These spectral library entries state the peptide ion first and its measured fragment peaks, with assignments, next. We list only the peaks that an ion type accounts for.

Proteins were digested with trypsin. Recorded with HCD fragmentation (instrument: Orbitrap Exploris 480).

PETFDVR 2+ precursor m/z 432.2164
102.055	9	E immonium
120.081	26	F immonium
158.093	4	y1-17
175.119	27	y1
199.107	53	a2
227.102	39	b2
274.187	100	y2
328.148	8	b3
389.215	6	y3
536.284	10	y4
590.240	11	b5
637.329	69	y5
748.360	11	y6-18
766.371	57	y6
Confidence: 0.99

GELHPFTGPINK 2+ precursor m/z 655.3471
110.071	51	H immonium
129.102	18	y1-18
130.086	5	y1-17
147.113	11	y1
159.077	2	a2
187.071	5	b2
223.155	6	internal LH-28
235.118	2	internal HP
243.146	2	y2-18
244.129	8	y2-17
251.150	9	internal LH
261.155	23	y2
300.156	2	b3
409.219	28	a4
420.207	2	b8(2+)
437.213	40	b4
468.733	3	b9(2+)
471.292	5	y4
496.767	4	y9-18(2+)
505.774	10	y9(2+)
511.282	2	y5-17
528.314	7	y5
534.269	1	b5
562.317	3	y10(2+)
613.335	4	internal PFTGPI
629.361	8	y6
646.343	2	p-18(2+)
681.333	3	b6
764.375	2	b7-18
776.429	6	y7
782.384	4	b7
821.391	2	b8-18
839.404	15	b8
855.471	3	y8-18
856.460	6	y8-17
873.482	100	y8
936.454	2	b9
992.527	2	y9-18
1010.542	5	y9
1021.543	6	a10
1049.540	17	b10
1163.586	5	b11
Confidence: 0.99

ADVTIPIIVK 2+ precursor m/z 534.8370
129.102	5	y1-18
130.086	3	y1-17
147.113	11	y1
159.076	16	a2
173.129	7	internal VT-28
183.114	5	internal VT-18
183.148	4	internal IP-28
187.072	34	b2
187.106	9	internal DV-28
187.143	5	internal TI-28
197.129	3	internal TI-18
201.123	15	internal VT
211.144	16	internal IP
215.102	4	internal DV
215.140	3	internal TI
246.181	9	y2
258.146	4	a3
286.139	14	b3
298.141	5	internal DVT-18
316.151	3	internal DVT
324.229	24	internal IPI
359.265	15	y3
369.177	26	b4-18
387.188	14	b4
423.296	12	internal PIIV
425.274	3	internal TIPI
437.312	3	internal IPII
472.349	2	y4
482.261	6	b5-18
569.402	100	y5
682.486	41	y6
783.534	82	y7
882.603	20	y8
997.621	4	y9
Confidence: 0.99

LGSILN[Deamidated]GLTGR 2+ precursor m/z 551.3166
143.118	6	a2
171.113	23	b2
175.119	9	y1
240.134	30	b3-18
258.144	35	b3
343.234	18	a4
353.219	16	b4-18
371.230	13	b4
503.293	27	y5
618.319	100	y6
731.404	97	y7
844.489	10	y8
931.528	8	y9
988.544	19	y10
Confidence: 0.99